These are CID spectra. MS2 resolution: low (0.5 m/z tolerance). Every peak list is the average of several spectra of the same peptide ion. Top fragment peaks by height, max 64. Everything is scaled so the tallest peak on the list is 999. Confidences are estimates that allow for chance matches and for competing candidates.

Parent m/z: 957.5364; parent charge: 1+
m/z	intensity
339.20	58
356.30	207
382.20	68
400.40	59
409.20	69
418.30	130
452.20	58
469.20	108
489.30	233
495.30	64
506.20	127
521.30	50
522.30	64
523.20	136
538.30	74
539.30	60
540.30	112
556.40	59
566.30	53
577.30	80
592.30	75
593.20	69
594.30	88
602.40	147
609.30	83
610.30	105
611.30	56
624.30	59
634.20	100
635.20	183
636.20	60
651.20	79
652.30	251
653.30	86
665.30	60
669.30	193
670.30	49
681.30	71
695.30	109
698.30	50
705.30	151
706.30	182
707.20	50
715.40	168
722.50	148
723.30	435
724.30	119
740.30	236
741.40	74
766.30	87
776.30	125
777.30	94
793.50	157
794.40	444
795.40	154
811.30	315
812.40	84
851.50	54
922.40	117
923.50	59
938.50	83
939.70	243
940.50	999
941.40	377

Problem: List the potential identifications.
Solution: NQLLAEAAK
P(correct): 99%
Also possible: nothing close

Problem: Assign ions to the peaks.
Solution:
- 940.50: p-NH3
- 794.40: b8-NH3
- 723.30: b7-NH3
- 811.30: b8
- 740.30: b7
- 489.30: y5
- 356.30: b3
- 669.30: b6
- 715.40: y7
- 793.50: b8-H2O
- 795.40: b8-NH3 isotope
- 722.50: b7-H2O
- 602.40: y6
- 418.30: y4
- 724.30: b7-NH3 isotope
- 540.30: b5
- 469.20: b4
- 812.40: b8 isotope
- 741.40: b7 isotope
- 670.30: b6 isotope

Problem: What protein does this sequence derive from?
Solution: Multidrug efflux pump subunit AcrB (acrB, P31224), residues 700 to 708.

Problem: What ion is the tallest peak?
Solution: What appears at m/z 940.50 is p-NH3, namely the whole peptide after loss of ammonia.

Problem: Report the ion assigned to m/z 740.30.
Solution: The peak at m/z 740.30 is b7: the first 7 residues (NQLLAEA), charge 1+.